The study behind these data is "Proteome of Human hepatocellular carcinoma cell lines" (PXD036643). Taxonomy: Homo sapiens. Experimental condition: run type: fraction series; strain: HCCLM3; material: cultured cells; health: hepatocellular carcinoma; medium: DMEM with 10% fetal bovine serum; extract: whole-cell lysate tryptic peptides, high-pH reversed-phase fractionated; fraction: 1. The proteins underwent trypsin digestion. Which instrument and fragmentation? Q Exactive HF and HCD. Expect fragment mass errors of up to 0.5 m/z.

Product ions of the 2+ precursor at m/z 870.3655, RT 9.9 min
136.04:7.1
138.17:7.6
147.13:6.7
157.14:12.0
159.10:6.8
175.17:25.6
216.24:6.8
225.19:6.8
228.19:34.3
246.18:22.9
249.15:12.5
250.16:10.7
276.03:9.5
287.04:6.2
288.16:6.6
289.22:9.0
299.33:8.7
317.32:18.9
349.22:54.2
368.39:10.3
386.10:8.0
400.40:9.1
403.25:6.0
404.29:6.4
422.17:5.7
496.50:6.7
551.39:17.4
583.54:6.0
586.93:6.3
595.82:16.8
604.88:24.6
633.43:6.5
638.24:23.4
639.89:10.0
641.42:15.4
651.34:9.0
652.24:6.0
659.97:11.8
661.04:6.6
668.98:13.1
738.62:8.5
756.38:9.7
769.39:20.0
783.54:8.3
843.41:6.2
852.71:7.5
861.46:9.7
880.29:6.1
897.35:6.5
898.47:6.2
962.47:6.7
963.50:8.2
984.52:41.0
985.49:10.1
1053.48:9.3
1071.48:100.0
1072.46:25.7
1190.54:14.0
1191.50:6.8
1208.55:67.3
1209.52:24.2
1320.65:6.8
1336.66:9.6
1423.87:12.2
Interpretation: SSAASQHSSQMSSDSSR (prob. 0.99)
PTMs: none | Elemental formula: C64H106N24O31S | Monoisotopic mass: 1738.7177 Da | Matched intensity: 74% | Backbone bonds with an ion: 11 of 16
Peaks accounted for: y3 at 349.22; y5 at 551.39; y6 at 638.24; y7 at 769.39; y8 at 897.35; y9 at 984.52; y10 at 1071.48; y11 at 1208.55; y11^2+ at 604.88; y12 at 1336.66; y12^2+ at 668.98; b3 at 246.18; b4 at 317.32; b5 at 404.29; b8 at 756.38; b9 at 843.41; y10-H2O at 1053.48; y11-H2O at 1190.54; y12-H2O^2+ at 659.97; b3-H2O at 228.19; b4-H2O at 299.33; b5-H2O at 386.10; b7-H2O at 651.34; a2 at 147.13; a4 at 289.22; a7 at 641.42; b2-H2O or y1-H2O at 157.14; b2 or y1 at 175.17; y15^2+ or b16^2+ at 783.54; precursor-H2O^2+ at 861.46; y9 iso1 at 985.49; y10 iso1 at 1072.46; y11 iso1 at 1209.52